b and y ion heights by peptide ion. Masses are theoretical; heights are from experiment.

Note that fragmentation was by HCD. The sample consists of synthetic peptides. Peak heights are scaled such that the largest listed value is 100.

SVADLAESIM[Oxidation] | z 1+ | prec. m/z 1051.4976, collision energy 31
166.053(100%) <y1>
187.108(29%) <b2>
258.145(17%) <b3>
279.137(49%) <y2>
366.169(27%) <y3>
373.172(73%) <b4>
486.256(39%) <b5>
495.212(15%) <y4>
557.293(36%) <b6>
686.336(31%) <b7>

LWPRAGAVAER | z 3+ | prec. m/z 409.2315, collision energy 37
175.119(40%) <y1>
300.171(4%) <b2>
304.162(2%) <y2>
375.199(7%) <y3>
415.236(7%) <y8^2>
463.762(100%) <y9^2>
474.267(4%) <y4>
545.304(3%) <y5>
553.325(3%) <b4>
556.802(11%) <y10^2>
602.326(11%) <y6>
624.362(3%) <b5>
673.363(29%) <y7>
752.420(8%) <b7>

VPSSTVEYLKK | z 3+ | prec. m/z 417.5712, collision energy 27
147.113(9%) <y1>
197.128(5%) <b2>
275.208(11%) <y2>
276.181(9%) <y4^2>
340.703(3%) <y5^2>
388.292(10%) <y3>
390.237(2%) <y6^2>
440.761(5%) <y7^2>
472.240(14%) <b5>
484.277(9%) <y8^2>
527.793(29%) <y9^2>
551.355(24%) <y4>
571.309(3%) <b6>
576.319(100%) <y10^2>
680.398(27%) <y5>
700.351(2%) <b7>
779.466(9%) <y6>
880.514(8%) <y7>
967.546(14%) <y8>
1054.578(15%) <y9>

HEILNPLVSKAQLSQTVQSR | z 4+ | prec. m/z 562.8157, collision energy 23
245.143(2%) <y4^2>
262.151(2%) <y2>
267.109(2%) <b2>
295.666(1%) <y5^2>
304.164(8%) <b5^2>
352.690(38%) <b6^2>
359.696(2%) <y6^2>
380.193(4%) <b3>
390.210(16%) <y3>
403.212(2%) <y7^2>
409.232(18%) <b7^2>
458.766(7%) <b8^2>
489.278(13%) <y4>
493.277(6%) <b4>
502.282(1%) <b9^2>
510.959(4%) <b14^3>
547.981(29%) <y15^3>
587.328(6%) <b16^3>
590.326(31%) <y5>
607.320(79%) <b5>
623.349(1%) <y11^2>
665.878(8%) <b12^2>
666.865(27%) <y12^2>
716.399(100%) <y13^2>
718.384(15%) <y6>
722.420(7%) <b13^2>
765.936(2%) <b14^2>
772.941(6%) <y14^2>
805.416(6%) <y7>
817.457(7%) <b7>
821.468(9%) <y15^2>
829.965(2%) <b15^2>
916.525(5%) <b8>
918.500(2%) <y8>

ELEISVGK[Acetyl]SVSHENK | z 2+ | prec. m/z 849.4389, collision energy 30
147.113(7%) <y1>
243.134(31%) <b2>
261.156(12%) <y2>
372.177(62%) <b3>
390.198(6%) <y3>
485.261(5%) <b4>
514.262(5%) <y9^2>
527.257(14%) <y4>
563.796(4%) <y10^2>
572.293(7%) <b5>
607.312(12%) <y11^2>
614.289(27%) <y5>
663.854(22%) <y12^2>
728.383(22%) <b7>
784.918(5%) <y14^2>
800.390(26%) <y7>
970.495(19%) <y8>
1027.517(100%) <y9>
1126.585(33%) <y10>
1213.617(81%) <y11>
1326.701(17%) <y12>
1437.722(5%) <b13>
1455.744(5%) <y13>